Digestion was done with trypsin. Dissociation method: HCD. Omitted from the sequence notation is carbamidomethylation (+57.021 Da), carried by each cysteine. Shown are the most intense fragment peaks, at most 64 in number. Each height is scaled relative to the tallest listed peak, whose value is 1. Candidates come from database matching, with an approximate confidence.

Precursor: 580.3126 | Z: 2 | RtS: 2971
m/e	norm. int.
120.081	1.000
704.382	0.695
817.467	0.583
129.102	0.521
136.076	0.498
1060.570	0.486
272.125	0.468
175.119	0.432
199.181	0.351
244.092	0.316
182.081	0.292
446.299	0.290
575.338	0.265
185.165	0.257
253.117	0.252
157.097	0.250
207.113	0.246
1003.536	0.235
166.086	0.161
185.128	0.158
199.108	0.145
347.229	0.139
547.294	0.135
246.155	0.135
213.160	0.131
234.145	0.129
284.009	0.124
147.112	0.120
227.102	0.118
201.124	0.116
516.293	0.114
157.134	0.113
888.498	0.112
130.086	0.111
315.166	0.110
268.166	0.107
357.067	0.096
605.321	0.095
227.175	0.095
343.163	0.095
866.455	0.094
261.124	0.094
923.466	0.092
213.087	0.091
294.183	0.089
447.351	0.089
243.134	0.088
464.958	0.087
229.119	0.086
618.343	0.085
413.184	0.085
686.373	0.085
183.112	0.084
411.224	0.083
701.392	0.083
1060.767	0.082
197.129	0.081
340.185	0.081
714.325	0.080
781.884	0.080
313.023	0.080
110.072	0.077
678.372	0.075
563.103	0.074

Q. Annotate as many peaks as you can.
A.
- 147.112: y(1) +K
- 234.145: y(2) +S
- 347.229: y(3) +L
- 446.299: y(4) +V
- 575.338: y(5) +E
- 704.382: y(6) +E
- 817.467: y(7) +L
- 888.498: y(8) +A
- 1003.536: y(9) +D
- 1060.570: y(10) +G
- 157.097: b(2) +VG
- 272.125: b(3) +D
- 343.163: b(4) +A
- 714.325: b(7) +LEE
- 130.086: y(1)-17
- 686.373: y(6)-18
- 129.102: a(2)
- 315.166: a(4)
- 244.092: int GDA

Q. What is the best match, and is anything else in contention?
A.
1. VGDALEEVLSK - confident